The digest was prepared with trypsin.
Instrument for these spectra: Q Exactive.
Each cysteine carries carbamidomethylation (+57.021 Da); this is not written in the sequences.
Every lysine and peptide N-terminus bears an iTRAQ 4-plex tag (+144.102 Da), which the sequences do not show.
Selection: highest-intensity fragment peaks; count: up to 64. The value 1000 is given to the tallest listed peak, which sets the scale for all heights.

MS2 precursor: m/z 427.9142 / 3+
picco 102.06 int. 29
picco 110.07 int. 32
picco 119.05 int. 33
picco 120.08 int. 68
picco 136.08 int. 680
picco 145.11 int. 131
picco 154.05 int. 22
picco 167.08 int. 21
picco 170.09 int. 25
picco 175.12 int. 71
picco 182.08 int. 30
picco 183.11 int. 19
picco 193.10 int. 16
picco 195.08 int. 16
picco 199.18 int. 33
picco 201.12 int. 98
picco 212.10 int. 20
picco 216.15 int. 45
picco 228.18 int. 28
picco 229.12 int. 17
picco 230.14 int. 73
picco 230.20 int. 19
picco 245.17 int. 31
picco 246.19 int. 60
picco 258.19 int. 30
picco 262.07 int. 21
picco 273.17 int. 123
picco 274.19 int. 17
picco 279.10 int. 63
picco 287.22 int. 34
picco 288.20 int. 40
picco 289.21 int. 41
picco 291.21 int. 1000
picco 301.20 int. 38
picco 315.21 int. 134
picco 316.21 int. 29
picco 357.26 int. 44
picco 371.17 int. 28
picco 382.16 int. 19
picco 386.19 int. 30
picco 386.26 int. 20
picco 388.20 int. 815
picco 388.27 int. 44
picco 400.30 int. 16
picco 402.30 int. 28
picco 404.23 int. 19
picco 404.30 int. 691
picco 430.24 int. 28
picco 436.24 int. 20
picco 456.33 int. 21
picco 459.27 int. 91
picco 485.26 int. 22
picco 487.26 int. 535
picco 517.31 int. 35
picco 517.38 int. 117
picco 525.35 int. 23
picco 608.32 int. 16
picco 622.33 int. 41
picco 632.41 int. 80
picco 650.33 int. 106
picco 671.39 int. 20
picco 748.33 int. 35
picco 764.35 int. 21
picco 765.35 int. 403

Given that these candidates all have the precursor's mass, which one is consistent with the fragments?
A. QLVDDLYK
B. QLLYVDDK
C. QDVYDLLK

C
Ion types: b and y; matched: 2 for A, 2 for B and 9 for C.

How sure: 0.99
Ions assigned:
m/z 136.08: imm Y
m/z 145.11: intact tag
m/z 201.12: int DL-CO
m/z 229.12: int DL
m/z 245.17: a1
m/z 273.17: b1
m/z 274.19: y1-NH3
m/z 279.10: int YD
m/z 291.21: y1
m/z 371.17: b2-NH3
m/z 388.20: b2
m/z 404.30: y2
m/z 459.27: a3
m/z 487.26: b3
m/z 517.38: y3
m/z 622.33: a4
m/z 632.41: y4
m/z 650.33: b4
m/z 748.33: b5-NH3
m/z 765.35: b5